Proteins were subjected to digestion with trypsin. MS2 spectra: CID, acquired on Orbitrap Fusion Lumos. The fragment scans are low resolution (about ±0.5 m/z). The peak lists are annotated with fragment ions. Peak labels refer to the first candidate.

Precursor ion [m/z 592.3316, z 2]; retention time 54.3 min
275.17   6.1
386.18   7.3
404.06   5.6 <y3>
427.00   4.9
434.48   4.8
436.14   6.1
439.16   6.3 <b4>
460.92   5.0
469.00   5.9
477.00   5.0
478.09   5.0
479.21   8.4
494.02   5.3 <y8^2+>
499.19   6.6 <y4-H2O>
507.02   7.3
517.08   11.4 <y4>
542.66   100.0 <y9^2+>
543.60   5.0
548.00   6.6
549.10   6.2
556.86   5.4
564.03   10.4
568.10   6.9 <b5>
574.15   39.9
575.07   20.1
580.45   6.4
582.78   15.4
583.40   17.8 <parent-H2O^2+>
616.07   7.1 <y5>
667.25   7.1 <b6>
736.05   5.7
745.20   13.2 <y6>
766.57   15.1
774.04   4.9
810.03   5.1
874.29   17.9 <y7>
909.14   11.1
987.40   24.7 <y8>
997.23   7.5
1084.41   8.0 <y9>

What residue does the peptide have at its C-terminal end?
Lysine (K).

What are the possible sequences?
VPLEEVLEQK
Reliability: 99%

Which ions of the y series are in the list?
y3, y4, y5, y6, y7, y8 and y9.

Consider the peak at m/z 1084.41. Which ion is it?
m/z 1084.41 is assigned as y9, that is, the last 9 residues (PLEEVLEQK), charge 1+.